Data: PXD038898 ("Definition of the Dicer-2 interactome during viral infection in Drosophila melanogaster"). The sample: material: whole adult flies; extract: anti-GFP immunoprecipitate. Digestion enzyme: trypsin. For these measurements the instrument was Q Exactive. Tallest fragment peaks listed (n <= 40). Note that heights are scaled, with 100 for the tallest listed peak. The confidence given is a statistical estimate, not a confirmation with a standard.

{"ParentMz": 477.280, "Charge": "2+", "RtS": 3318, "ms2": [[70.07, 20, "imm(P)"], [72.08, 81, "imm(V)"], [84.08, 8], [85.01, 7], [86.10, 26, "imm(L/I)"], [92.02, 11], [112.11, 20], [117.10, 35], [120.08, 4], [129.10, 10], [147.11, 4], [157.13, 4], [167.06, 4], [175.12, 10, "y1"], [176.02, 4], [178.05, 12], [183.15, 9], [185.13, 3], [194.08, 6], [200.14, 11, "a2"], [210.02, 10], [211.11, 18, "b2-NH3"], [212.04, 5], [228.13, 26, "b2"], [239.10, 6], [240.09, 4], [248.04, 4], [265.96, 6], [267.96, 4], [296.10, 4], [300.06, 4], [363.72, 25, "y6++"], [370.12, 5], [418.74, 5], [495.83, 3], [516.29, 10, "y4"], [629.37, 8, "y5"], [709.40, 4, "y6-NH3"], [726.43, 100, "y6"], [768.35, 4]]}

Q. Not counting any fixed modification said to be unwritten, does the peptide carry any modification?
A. No, nothing to report.

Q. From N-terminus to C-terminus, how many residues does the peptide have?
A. 8 residues in total.

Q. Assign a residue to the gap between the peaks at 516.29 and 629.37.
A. Gap 113.08: leucine or isoleucine (L/I), residue mass 113.08.

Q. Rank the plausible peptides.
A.
1. VQPLNNLR	very high, 98%

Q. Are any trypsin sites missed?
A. No site was missed.

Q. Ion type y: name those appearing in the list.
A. y1, y4, y5 and y6.

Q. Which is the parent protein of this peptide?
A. tyrosinase (Q27598), residues 260 to 267 (shared; other genes: 3).

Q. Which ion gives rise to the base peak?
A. At m/z 726.43: y6, corresponding to the last 6 residues (PLNNLR), charge 1+.